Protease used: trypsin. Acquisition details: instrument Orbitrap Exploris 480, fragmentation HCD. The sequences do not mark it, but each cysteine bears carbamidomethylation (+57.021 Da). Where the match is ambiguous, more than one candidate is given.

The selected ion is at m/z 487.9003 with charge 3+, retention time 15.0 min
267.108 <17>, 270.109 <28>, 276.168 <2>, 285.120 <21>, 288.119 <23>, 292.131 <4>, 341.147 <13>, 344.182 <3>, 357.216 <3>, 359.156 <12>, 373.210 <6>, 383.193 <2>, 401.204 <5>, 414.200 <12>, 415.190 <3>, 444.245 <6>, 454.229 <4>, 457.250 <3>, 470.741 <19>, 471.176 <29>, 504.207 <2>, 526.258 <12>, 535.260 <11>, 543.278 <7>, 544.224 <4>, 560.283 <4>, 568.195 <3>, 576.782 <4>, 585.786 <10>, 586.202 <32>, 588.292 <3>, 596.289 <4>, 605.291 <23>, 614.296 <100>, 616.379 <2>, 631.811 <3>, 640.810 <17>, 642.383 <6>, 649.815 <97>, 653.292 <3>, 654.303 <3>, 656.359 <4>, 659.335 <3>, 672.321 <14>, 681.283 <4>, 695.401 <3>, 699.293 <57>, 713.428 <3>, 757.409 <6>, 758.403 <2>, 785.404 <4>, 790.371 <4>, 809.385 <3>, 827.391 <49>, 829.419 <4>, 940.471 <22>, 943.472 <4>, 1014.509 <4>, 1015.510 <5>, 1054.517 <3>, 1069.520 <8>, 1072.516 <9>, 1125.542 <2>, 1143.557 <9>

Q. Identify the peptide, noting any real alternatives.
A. YAGTEIKLDGEEH
Reliability: confident

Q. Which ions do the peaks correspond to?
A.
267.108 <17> [y2-H2O], 270.109 <28> [internal-GTE-H2O], 276.168 <2> [?], 285.120 <21> [y2], 288.119 <23> [internal-GTE], 292.131 <4> [b3], 341.147 <13> [y6-H2O 2+], 344.182 <3> [internal-TEI], 357.216 <3> [internal-KLD], 359.156 <12> [internal-AGTE], 373.210 <6> [?], 383.193 <2> [?], 401.204 <5> [internal-GTEI], 414.200 <12> [y7 2+], 415.190 <3> [?], 444.245 <6> [?], 454.229 <4> [?], 457.250 <3> [?], 470.741 <19> [y8 2+], 471.176 <29> [y4], 504.207 <2> [b5-H2O], 526.258 <12> [y9-H2O 2+], 535.260 <11> [y9 2+], 543.278 <7> [?], 544.224 <4> [?], 560.283 <4> [?], 568.195 <3> [y5-H2O], 576.782 <4> [y10-H2O 2+], 585.786 <10> [y10 2+], 586.202 <32> [y5], 588.292 <3> [?], 596.289 <4> [?], 605.291 <23> [y11-H2O 2+], 614.296 <100> [y11 2+], 616.379 <2> [?], 631.811 <3> [?], 640.810 <17> [y12-H2O 2+], 642.383 <6> [?], 649.815 <97> [y12 2+], 653.292 <3> [?], 654.303 <3> [?], 656.359 <4> [?], 659.335 <3> [?], 672.321 <14> [?], 681.283 <4> [y6-H2O], 695.401 <3> [?], 699.293 <57> [y6], 713.428 <3> [?], 757.409 <6> [?], 758.403 <2> [?], 785.404 <4> [?], 790.371 <4> [?], 809.385 <3> [y7-H2O], 827.391 <49> [y7], 829.419 <4> [?], 940.471 <22> [y8], 943.472 <4> [?], 1014.509 <4> [?], 1015.510 <5> [?], 1054.517 <3> [?], 1069.520 <8> [y9], 1072.516 <9> [?], 1125.542 <2> [?], 1143.557 <9> [?]

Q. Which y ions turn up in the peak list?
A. y2, y4, y5, y6, y7, y8, y9, y10, y11 and y12.

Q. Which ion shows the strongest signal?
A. The m/z 614.296 peak is y11 2+, meaning the last 11 residues (GTEIKLDGEEH), charge 2+.

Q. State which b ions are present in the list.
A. b3.